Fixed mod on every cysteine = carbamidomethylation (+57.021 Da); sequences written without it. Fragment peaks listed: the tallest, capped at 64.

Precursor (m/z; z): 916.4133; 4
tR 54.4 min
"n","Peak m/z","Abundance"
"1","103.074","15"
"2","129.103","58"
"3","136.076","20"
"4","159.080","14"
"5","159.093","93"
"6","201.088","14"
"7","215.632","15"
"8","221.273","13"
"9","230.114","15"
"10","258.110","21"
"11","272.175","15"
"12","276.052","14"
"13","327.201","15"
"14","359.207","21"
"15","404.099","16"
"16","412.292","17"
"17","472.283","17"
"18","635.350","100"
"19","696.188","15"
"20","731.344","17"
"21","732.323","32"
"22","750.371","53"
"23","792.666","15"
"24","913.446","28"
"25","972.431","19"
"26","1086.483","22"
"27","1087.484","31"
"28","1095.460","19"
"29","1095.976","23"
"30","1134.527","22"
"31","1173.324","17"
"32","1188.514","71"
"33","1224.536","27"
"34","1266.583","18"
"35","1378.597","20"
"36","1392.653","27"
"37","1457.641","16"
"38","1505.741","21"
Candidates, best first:
1) QEAEKYPGAELAWCQEEHKNMGYYDYISPR (90%)
Monoisotopic mass: 3661.6242 Da; Mass error: -0.0 ppm; Protein: 2-oxoglutarate dehydrogenase-like, mitochondrial (OGDHL, Q9ULD0); Residues whose order the peaks leave open: Q1-E2, A3-Y6, P7-A12, C14-K19, N20-Y23, P29-R30
Fragment ions: {"635.350": "y5", "159.093": "imm. W", "1188.514": "y18²⁺", "750.371": "y6", "732.323": "b6-NH3", "913.446": "y7", "1134.527": "b19-NH3²⁺", "1086.483": "b10-NH3", "359.207": "y3", "258.110": "b2", "1378.597": "y11", "136.076": "imm. Y", "1095.460": "y17²⁺", "731.344": "b6-H2O", "472.283": "y4", "1457.641": "y24²⁺", "272.175": "y2", "792.666": "y18³⁺", "230.114": "a2"}

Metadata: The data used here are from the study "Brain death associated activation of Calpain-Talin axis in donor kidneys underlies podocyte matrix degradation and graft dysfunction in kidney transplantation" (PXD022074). Organism of origin: Homo sapiens. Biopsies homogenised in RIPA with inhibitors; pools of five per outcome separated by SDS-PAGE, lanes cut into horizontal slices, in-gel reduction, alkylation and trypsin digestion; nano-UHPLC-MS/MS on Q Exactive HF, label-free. Proteolysis was carried out with trypsin. Instrument of acquisition: Q Exactive HF.